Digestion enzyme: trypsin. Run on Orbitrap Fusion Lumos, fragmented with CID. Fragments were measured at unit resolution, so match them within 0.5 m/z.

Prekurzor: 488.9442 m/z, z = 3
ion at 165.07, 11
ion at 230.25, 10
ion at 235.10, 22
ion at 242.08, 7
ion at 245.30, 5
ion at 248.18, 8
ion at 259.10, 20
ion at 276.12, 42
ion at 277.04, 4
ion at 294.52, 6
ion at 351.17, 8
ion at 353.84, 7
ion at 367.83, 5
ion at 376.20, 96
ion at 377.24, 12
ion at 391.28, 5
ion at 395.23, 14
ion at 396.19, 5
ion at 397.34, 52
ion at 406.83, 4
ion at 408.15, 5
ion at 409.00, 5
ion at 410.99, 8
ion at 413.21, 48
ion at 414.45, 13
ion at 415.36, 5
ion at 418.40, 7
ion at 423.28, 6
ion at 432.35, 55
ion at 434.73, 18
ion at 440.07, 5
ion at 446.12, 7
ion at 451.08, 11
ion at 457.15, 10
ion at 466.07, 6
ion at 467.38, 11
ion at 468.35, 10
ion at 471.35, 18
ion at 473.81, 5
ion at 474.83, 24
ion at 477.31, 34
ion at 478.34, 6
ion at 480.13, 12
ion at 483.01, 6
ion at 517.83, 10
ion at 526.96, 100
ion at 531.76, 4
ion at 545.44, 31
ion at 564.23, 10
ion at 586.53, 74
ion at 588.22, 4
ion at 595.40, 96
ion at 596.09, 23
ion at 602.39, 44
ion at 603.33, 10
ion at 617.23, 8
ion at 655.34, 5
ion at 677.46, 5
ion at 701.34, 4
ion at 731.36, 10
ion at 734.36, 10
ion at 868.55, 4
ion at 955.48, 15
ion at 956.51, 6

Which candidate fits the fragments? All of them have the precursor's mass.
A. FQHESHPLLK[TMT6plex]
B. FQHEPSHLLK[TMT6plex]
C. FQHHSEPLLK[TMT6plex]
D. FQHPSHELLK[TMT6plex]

Answer: D

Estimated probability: 99%
Peak annotations: 248.18 = a2+; 259.10 = b2-NH3+; 276.12 = b2+; 367.83 = b6++; 376.20 = y1+; 377.24 = y1+ 13C; 395.23 = b3-H2O+; 397.34 = y8+++; 413.21 = b3+; 432.35 = b7++; 434.73 = y5++; 471.35 = y2-H2O+; 480.13 = b8-NH3++ or b8-H2O++; 517.83 = y7-H2O++; 526.96 = y7++; 545.44 = b9++; 595.40 = y8++; 602.39 = y3+; 603.33 = y3+ 13C; 731.36 = y4+; 734.36 = b6+; 868.55 = y5+; 955.48 = y6+; 956.51 = y6+ 13C